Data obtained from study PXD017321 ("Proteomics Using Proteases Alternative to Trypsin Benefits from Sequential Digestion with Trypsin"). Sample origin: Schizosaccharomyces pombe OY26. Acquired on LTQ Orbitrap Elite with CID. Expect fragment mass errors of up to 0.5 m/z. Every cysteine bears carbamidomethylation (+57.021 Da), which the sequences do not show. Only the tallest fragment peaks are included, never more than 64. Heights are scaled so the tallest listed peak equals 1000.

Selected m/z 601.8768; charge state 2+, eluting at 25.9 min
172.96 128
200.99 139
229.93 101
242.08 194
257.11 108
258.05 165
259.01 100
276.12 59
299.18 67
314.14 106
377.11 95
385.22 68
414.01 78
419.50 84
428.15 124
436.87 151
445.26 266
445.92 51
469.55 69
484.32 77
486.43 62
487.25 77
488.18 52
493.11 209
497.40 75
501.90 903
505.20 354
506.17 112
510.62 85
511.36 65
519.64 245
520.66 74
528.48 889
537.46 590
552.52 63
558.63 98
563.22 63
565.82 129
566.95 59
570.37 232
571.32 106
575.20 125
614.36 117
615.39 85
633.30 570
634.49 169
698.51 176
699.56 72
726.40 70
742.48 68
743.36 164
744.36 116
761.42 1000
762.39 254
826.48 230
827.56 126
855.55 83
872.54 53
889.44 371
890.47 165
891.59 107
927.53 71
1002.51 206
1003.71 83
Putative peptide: SLLKKKKTQE [very high]
Modified residues: none
Matched intensity: 63%
Bond coverage: 8 of 9
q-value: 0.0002
Stretches of unproven order: S1-L2
Explained peaks: 200.99 [b2], 258.05 [y2-H2O], 276.12 [y2], 314.14 [b3], 377.11 [y3], 445.26 [y7++], 487.25 [y4-H2O], 501.90 [y8++], 505.20 [y4], 506.17 [y4 isotope], 528.48 [b9++], 570.37 [b5], 571.32 [b5 isotope], 633.30 [y5], 634.49 [y5 isotope], 698.51 [b6], 699.56 [b6 isotope], 743.36 [y6-H2O], 761.42 [y6], 762.39 [y6 isotope], 826.48 [b7], 827.56 [b7 isotope], 872.54 [y7-NH3], 889.44 [y7], 890.47 [y7 isotope], 927.53 [b8], 1002.51 [y8]